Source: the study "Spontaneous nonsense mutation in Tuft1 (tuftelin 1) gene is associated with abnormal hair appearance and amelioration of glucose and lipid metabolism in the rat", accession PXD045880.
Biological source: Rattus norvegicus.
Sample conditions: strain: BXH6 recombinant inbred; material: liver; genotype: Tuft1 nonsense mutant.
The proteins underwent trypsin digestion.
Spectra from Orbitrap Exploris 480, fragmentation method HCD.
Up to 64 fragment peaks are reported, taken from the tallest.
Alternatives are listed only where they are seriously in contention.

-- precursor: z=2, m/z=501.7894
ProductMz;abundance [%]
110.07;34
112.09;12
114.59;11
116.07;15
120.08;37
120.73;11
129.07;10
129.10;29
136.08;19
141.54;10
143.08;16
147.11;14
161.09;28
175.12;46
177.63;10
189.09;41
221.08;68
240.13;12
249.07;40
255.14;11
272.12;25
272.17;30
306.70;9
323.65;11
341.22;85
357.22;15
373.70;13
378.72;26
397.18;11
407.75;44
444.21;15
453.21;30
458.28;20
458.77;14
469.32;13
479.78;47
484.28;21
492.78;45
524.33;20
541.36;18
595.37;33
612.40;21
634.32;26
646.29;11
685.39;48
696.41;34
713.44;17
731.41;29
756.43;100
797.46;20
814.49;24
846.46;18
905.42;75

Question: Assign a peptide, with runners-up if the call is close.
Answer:
* STTTALRPR [0.99]

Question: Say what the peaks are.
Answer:
112.09 → imm. R-17
161.09 → a2
175.12 → y1
189.09 → b2
255.14 → y2-17
272.12 → b3-18
272.17 → y2
306.70 → y5^2
357.22 → y6^2
407.75 → y7^2
444.21 → b5-18
458.28 → y8^2
492.78 → prec-18^2
524.33 → y4-17
541.36 → y4
595.37 → y5-17
612.40 → y5
696.41 → y6-17
713.44 → y6
731.41 → b7
797.46 → y7-17
814.49 → y7

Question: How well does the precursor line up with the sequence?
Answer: By calculation the m/z is 501.7882, which means an error of +2.4 ppm.

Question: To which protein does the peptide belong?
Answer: Ab2-450 (Man2b2, Q7TP34), residues 1004 to 1012 (shared; other genes: 1).